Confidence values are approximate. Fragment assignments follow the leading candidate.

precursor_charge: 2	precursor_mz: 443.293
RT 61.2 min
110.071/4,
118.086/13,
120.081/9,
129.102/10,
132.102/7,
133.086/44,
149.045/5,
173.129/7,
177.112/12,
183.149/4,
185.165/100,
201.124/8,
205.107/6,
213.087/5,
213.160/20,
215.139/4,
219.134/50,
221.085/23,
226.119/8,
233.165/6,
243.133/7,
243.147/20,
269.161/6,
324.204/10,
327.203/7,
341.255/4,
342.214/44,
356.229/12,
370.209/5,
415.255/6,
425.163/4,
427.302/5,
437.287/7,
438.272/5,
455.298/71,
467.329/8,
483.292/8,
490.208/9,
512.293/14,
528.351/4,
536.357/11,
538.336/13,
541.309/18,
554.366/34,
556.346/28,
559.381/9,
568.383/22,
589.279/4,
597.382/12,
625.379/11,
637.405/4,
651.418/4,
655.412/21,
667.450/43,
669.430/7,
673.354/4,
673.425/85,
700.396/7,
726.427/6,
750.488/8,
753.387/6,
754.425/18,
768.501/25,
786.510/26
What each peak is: 118.09 = y1 | 185.17 = a2 | 201.12 = y2-H2O | 213.16 = b2 | 215.14 = internal IT | 219.13 = y2 | 243.15 = internal NK | 327.20 = b3 | 341.26 = internal KVI | 342.21 = internal NKV | 356.23 = internal LNK | 427.30 = a4 | 437.29 = b4-H2O | 438.27 = b4-NH3 | 455.30 = b4 | 536.36 = b5-H2O | 554.37 = b5 | 559.38 = y5 | 655.41 = y6-H2O | 667.45 = b6 | 673.43 = y6 | 750.49 = b7-H2O | 768.50 = b7 | 786.51 = y7
Best candidate: VLNKVITV [high]
Modified residues: none; Monoisotopic mass: 884.5695 Da; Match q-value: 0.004; Observed mass: 884.571 Da

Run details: The biological material was derived from Homo sapiens. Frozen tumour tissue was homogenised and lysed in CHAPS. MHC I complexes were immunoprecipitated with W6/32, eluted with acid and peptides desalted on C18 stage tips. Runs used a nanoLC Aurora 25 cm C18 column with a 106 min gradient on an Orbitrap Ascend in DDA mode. The samples were not digested with a protease. Recorded on Orbitrap Ascend.